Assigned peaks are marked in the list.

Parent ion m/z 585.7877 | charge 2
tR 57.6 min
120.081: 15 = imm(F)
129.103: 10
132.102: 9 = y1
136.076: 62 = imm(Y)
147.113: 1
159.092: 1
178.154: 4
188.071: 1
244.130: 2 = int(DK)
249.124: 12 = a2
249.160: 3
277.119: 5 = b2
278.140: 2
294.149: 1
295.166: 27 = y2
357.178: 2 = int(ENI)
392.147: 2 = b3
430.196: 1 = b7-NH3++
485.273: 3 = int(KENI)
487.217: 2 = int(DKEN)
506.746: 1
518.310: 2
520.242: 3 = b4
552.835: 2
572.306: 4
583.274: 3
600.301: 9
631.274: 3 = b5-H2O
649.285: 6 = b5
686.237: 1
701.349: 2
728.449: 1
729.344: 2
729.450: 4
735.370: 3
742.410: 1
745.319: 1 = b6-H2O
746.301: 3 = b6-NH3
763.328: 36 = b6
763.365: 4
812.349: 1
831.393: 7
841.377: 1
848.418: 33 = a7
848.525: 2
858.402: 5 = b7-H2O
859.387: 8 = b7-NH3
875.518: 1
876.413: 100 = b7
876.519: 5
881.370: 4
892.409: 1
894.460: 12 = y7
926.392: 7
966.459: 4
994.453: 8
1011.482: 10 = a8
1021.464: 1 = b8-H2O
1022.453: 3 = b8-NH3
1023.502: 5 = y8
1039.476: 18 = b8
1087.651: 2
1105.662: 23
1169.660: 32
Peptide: FEDKENIYI
Posterior probability: 99%
Mods: none
Formula: C54H79N11O18
Theoretical neutral mass: 1169.5605 Da
Error: +0.3 ppm
Matched intensity: 71%
Backbone bonds with an ion: 8 of 8
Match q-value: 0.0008
Observed mass: 1169.561 Da
Order taken from the database: none

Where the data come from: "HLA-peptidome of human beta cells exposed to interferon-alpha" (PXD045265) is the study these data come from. Taxonomy: Homo sapiens. Conditions of this sample: strain: ECN90 beta-cell line; material: pancreatic beta cells; treatment: interferon-alpha; fraction: even HPLC fractions pool. No protease was used to prepare these peptides. Data acquired on Q Exactive HF.